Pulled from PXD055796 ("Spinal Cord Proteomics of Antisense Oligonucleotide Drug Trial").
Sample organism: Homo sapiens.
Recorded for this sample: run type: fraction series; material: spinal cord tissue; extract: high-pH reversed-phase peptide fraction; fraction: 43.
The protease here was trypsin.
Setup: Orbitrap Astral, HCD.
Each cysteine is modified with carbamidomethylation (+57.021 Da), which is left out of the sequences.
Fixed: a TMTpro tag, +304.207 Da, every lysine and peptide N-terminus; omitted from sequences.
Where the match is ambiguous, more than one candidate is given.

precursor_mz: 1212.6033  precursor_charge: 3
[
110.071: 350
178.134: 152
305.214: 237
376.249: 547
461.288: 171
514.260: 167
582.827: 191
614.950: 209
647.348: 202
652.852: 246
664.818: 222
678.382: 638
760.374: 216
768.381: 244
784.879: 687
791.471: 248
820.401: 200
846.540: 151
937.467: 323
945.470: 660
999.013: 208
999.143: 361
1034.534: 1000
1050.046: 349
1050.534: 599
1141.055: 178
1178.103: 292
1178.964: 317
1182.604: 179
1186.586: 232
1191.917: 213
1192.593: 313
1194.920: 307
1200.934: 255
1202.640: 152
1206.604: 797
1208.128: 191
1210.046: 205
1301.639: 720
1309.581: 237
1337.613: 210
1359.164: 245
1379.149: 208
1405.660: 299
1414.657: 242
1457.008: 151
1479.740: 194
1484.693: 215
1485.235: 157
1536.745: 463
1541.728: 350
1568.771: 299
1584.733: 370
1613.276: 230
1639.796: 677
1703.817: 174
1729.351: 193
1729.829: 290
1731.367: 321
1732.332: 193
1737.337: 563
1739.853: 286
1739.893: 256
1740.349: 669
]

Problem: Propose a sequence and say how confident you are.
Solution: ASTNIQDTEGNTPLHLACDEERVEEAK (0.99)

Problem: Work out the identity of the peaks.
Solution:
- b7, 1034.534
- parent-H2O+++, 1206.604
- y20++, 1301.639
- y10++, 784.879
- y11, 1639.796
- y13++, 945.470
- b4, 678.382
- y15++, 1050.534
- b1, 376.249
- b12, 1536.745
- b26-NH3++, 1584.733
- H immonium, 110.071
- y10, 1568.771
- y18-NH3++, 1178.103
- b14-NH3, 1729.829
- b5, 791.471
- y21++, 1359.164
- y22-NH3++, 1414.657
- intact tag, 305.214
- y18++, 1186.586
- b24-NH3++, 1484.693
- b16++, 999.013
- b22++, 1379.149
- y8++, 647.348
- y11++, 820.401
- y23++, 1479.740
- y7++, 582.827
- int PLHL, 461.288
- int EERV, 514.260

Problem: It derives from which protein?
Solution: 26S proteasome non-ATPase regulatory subunit 10 (PSMD10, O75832), residues 163 to 189.

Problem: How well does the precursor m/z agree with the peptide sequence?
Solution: Calculated m/z 1212.6083 implies an error of -4.1 ppm.

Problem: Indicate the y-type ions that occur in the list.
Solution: y7, y8, y10, y11, y13, y15, y18, y20, y21 and y23.

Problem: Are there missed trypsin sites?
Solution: 1 found, after R22.